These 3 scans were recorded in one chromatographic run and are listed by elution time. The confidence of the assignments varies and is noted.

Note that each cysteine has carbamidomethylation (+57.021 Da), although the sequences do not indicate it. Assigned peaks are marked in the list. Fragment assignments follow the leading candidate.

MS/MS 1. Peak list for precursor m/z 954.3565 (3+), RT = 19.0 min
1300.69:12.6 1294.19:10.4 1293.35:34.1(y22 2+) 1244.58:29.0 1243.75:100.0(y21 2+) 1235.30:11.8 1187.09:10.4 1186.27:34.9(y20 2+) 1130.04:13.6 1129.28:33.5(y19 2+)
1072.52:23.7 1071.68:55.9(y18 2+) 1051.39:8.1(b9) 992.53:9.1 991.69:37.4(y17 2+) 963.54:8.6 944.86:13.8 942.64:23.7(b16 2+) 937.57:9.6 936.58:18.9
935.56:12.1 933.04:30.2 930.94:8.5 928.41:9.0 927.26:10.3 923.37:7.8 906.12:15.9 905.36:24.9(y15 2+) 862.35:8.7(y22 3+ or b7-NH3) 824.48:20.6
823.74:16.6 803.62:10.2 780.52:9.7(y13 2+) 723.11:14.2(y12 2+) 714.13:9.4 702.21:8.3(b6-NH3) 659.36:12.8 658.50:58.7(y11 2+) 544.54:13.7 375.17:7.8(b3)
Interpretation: CDVDNDCGDYSDEPIQECM[Oxidation]SAAHR selected as M+1 (confidence 0.75); CDVDNDCGDYSDEP[Oxidation]IQECMSAAHR selected as M+1 (confidence 0.20)
The site of the modification is ambiguous.

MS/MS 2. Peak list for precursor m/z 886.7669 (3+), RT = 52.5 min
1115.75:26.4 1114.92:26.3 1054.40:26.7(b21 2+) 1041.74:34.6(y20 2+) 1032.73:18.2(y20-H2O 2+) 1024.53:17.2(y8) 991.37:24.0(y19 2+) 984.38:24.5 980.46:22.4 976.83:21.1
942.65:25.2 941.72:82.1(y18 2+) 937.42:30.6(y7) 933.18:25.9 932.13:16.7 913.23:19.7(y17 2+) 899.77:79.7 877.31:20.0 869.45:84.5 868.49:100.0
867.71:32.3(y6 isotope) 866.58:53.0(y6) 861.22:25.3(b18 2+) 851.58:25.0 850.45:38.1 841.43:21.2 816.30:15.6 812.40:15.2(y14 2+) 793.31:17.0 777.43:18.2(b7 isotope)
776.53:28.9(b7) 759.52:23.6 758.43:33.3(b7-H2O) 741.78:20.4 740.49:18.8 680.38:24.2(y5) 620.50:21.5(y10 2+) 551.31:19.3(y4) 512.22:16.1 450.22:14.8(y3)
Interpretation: SLDIFTVGGSGDGLVTNSAWETFQR selected as M+1 (confidence 0.98)

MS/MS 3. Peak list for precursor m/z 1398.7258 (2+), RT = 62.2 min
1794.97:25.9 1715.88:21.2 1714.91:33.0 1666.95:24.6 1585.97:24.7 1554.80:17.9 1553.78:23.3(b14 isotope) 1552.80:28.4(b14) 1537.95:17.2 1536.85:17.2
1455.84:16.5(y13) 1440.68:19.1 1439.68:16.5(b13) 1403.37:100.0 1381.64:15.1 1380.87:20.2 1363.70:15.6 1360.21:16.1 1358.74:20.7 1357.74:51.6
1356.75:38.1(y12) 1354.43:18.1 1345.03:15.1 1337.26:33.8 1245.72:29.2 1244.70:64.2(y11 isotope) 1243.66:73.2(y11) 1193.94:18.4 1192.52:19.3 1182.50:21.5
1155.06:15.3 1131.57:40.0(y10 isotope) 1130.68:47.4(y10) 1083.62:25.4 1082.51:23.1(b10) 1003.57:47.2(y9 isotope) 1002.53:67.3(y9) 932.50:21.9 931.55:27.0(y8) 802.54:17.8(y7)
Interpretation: LEDQLQGGQIEEVILQAENELSLAR selected as M+1 (confidence 0.65); LEDQLQ[Deamidated]GGQIEEVILQAENELSLAR (confidence 0.10); LEDQLQGGQ[Deamidated]IEEVILQAENELSLAR (confidence 0.05); LEDQ[Deamidated]LQGGQIEEVILQAENELSLAR (confidence 0.05); something unlisted (confidence 0.15)
Deamidation and a 13C precursor both add about 1 Da.

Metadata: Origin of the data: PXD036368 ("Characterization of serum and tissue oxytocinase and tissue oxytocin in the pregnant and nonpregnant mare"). Taxon: Equus caballus. Tissue homogenized in RIPA buffer, SDS-PAGE, gel bands excised, in-gel trypsin digestion; nanoLC on PepMap C18 with a 60 min gradient, Orbitrap Fusion positive mode, DDA with CID ion-trap MS/MS. Enzymatic digestion was performed using trypsin. Spectra were acquired on Orbitrap Fusion. Expect fragment mass errors of up to 0.5 m/z.